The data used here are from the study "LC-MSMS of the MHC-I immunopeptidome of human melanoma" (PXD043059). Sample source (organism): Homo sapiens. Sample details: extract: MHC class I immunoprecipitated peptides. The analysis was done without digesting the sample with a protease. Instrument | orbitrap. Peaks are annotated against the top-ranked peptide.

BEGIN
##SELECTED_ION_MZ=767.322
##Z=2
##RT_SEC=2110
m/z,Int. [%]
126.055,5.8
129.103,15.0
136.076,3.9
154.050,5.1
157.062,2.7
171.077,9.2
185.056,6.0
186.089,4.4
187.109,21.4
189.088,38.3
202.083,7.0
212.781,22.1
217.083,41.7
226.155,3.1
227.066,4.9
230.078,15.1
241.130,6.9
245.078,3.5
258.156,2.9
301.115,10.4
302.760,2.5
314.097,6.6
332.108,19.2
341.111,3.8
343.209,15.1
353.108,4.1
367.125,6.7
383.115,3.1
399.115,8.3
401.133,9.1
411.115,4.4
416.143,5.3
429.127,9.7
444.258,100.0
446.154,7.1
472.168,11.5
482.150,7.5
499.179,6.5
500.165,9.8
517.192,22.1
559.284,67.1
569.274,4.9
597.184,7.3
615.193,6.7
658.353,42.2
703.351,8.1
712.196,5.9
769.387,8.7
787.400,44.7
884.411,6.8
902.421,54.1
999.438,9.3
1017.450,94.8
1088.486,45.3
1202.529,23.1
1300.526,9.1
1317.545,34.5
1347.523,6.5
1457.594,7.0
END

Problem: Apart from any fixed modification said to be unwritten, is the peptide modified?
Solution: None to report.

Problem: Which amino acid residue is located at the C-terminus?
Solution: The residue is alanine (A).

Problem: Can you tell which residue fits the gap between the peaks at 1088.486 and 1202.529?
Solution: That is a gap of 114.043, so it matches asparagine (N) (residue mass 114.043).

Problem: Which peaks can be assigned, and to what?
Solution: y_2 = 187.109, y_3 = 343.209, y_4 = 444.258, y_5 = 559.284, y_6 = 658.353, y_7 = 787.400, y_8 = 902.421, y_9 = 1017.450, y_10 = 1088.486, y_11 = 1202.529, y_12 = 1317.545, b_2 = 217.083, b_3 = 332.108, b_4 = 446.154, b_5 = 517.192, b_12 = 1347.523, y_7-H2O = 769.387, y_8-H2O = 884.411, y_9-H2O = 999.438, y_12-NH3 = 1300.526, b_3-H2O = 314.097, b_4-NH3 = 429.127, b_5-H2O = 499.179, b_5-NH3 = 500.165, b_6-NH3 = 615.193, a_2 = 189.088, NA internal = 186.089, DN-CO internal = 202.083, ED-H2O internal = 227.066, DN internal = 230.078, ED internal = 245.078, TR internal = 258.156, DNA internal = 301.115, DNAD internal = 416.143

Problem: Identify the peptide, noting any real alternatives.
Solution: SEDNADDEVDTRPA
Probability correct: 0.99